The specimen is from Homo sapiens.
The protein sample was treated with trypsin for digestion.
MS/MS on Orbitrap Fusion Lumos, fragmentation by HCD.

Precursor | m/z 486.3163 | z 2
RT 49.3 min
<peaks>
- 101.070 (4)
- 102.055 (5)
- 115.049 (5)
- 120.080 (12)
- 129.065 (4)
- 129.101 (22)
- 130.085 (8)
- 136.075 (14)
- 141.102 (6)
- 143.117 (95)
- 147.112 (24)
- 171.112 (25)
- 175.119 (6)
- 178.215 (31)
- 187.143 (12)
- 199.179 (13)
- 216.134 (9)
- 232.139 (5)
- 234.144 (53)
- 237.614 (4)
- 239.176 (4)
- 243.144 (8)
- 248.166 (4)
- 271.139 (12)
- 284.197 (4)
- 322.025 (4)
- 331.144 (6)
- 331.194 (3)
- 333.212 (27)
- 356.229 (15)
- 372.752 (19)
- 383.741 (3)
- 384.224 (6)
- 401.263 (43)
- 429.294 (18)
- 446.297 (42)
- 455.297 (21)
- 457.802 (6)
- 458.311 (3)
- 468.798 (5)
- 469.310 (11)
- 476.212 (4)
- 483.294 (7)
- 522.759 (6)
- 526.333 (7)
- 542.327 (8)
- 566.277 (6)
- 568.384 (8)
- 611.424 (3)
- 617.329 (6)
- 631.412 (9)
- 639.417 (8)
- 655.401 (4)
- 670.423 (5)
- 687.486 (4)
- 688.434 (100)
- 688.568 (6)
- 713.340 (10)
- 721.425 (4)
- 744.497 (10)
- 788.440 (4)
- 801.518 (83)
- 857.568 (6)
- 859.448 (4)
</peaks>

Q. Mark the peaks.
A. 147.11 y1; 234.14 y2; 333.21 y3; 446.30 y4; 688.43 y5; 801.52 y6; 401.26 y6^2; 457.80 y7^2; 171.11 b2; 284.20 b3; 526.33 b4; 639.42 b5; 129.10 y1-H2O; 130.09 y1-NH3; 216.13 y2-H2O; 670.42 y5-H2O; 143.12 a2; 611.42 a5; 356.23 int. IK[GG]; 455.30 int. K[GG]LV; 469.31 int. LIK[GG]; 542.33 int. K[GG]LVS; 568.38 int. IK[GG]LV

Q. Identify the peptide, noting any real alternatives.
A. GLIK[GG]LVSK (confident, 99%)

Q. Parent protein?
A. Small ribosomal subunit protein eS25 (RPS25, P62851), residues 95 to 102.

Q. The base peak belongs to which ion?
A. mz=688.434; ion=y5; description=the last 5 residues (KLVSK), charge 1+

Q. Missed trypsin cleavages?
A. None.

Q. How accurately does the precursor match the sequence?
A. The m/z should be 486.3160 in theory, so the error is +0.5 ppm.